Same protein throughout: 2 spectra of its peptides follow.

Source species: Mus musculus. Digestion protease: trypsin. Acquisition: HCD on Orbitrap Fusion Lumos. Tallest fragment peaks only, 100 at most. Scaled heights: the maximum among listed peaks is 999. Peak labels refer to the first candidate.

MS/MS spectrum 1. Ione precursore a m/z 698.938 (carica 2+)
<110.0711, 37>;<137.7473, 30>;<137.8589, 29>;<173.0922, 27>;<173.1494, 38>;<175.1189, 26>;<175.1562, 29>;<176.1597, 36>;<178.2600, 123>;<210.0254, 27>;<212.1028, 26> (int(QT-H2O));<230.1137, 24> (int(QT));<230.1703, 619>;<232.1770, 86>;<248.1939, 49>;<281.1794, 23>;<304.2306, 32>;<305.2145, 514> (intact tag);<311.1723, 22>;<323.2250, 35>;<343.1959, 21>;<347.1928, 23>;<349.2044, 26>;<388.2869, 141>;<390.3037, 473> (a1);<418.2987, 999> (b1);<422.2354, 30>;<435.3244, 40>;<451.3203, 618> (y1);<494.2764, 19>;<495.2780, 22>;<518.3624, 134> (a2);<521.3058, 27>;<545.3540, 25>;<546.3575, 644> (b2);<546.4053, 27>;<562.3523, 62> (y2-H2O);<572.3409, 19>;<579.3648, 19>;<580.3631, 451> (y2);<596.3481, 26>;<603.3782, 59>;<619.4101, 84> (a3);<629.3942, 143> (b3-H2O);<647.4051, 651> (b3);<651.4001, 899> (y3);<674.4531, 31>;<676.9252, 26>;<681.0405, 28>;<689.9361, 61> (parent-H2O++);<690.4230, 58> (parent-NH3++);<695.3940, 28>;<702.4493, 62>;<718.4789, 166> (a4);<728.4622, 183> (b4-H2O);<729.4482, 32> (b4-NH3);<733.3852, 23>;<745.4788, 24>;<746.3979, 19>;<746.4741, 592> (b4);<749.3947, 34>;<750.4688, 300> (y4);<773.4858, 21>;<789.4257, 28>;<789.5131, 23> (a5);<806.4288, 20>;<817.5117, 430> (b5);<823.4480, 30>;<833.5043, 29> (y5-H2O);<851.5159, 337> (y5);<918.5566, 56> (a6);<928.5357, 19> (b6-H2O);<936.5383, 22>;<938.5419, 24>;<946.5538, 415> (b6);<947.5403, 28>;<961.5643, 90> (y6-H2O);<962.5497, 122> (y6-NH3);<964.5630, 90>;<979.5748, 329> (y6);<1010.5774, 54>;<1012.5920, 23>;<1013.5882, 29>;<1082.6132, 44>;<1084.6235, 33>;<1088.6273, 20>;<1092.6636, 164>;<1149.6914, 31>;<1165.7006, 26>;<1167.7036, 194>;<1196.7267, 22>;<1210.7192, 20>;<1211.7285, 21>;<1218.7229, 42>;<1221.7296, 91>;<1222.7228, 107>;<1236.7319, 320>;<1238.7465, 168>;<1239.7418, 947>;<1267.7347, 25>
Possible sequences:
  (+304.21)-LQTVAEK(+304.21) [0.99]

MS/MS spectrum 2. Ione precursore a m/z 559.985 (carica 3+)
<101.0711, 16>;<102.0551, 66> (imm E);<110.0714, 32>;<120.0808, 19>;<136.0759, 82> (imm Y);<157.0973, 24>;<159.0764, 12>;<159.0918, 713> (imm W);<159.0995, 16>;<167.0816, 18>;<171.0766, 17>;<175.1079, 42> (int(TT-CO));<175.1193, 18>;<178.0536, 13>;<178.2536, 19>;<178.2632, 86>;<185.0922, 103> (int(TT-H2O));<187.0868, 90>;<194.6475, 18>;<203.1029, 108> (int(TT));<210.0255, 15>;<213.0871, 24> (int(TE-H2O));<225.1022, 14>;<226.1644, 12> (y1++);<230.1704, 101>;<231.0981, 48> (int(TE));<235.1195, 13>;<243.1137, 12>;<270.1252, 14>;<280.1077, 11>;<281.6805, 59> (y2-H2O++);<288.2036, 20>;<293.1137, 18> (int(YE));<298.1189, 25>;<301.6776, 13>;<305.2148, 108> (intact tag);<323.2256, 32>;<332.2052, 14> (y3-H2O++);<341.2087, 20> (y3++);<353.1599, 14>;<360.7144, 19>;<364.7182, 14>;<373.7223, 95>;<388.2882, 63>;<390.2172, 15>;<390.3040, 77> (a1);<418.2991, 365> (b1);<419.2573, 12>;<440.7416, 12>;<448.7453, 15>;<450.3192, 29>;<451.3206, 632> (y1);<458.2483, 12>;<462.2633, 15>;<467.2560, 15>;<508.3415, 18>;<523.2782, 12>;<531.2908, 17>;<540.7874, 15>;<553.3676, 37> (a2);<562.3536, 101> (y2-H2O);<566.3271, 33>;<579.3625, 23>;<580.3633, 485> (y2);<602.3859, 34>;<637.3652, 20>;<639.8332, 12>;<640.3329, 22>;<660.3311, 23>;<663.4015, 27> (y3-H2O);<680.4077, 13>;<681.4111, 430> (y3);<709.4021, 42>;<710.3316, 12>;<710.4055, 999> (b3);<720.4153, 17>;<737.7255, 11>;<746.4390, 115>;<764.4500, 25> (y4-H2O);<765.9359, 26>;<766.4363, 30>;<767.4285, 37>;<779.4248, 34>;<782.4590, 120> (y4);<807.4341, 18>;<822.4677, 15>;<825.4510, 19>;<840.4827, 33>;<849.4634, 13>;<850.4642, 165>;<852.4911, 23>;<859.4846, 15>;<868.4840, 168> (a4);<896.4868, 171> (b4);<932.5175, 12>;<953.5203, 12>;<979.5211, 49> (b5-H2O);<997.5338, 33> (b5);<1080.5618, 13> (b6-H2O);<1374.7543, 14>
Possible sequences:
  (+304.21)-LYEWTTEK(+304.21) [0.99]

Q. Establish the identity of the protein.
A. DNA damage-binding protein 1 (Ddb1, Q3U1J4).

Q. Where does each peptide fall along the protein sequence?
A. LQTVAEK (858-864), LYEWTTEK (890-897).

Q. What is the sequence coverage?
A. 1% coverage, from 15 of 1140 residues.